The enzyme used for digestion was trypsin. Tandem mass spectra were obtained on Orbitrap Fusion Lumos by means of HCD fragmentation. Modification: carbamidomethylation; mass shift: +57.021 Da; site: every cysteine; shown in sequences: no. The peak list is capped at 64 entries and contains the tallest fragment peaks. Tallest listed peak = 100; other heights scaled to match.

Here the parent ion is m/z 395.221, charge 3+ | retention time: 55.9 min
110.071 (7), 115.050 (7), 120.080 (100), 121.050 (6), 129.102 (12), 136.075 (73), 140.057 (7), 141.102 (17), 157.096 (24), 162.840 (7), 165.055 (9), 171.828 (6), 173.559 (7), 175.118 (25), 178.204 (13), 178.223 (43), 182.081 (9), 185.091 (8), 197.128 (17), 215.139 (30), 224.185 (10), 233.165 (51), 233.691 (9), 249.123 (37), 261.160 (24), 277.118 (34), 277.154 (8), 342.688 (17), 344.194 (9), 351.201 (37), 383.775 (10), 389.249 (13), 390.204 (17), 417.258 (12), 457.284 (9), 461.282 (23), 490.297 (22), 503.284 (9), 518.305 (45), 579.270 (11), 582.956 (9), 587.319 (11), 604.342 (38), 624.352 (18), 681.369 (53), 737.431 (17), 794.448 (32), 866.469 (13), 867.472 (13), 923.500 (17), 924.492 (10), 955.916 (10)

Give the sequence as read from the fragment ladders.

The precursor sits at m/z 395.221 with charge 3+, so the neutral mass is 1182.641 Da.

y series, reading in from the C-terminus, initial value water plus a proton (19.018):
y1 175.118: +156.100 = R
y? 417.258: +242.140 = a gap that may be E + L/I, or K + N (this step gives no order)
y? 518.305: +101.047 = T
y? 681.369: +163.064 = Y
y? 794.448: +113.079 = L/I
y? 923.500: +129.052 = E
MH+ exceeds the last y ion by 260.15, corresponding to a gap that may be F + L/I (this step gives no order)

The b series goes from the N-terminus, and its starting value is a proton (1.007):
b2 261.160: +260.153 = a gap that may be F + L/I (this step gives no order)
b3 390.204: +129.044 = E
b4 503.284: +113.080 = L/I

The steps fix [260.153]ELYT[242.140]R, where a mass stands for residues that they leave open. Mass does not tell L from I, so L stands for either.

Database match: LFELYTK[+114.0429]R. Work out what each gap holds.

LF weighs 260.152, for the gap of 260.153.
K[+114.0429] weighs 242.138, for the gap of 242.140.
Total: 1182.640 Da calculated, 1182.641 Da from the precursor.

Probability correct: 0.99
Fragment annotation:
imm(F)	120.080
imm(Y)	136.075
y1+	175.118
a2+	233.165
int(FE-CO)	249.123
b2+	261.160
int(FE)	277.118
int(LY)	277.154
int(TK[+114.0429])	344.194
b3+	390.204
y2+	417.258
b4+	503.284
y3+	518.305
y4+	681.369
y5+	794.448
y6+	923.500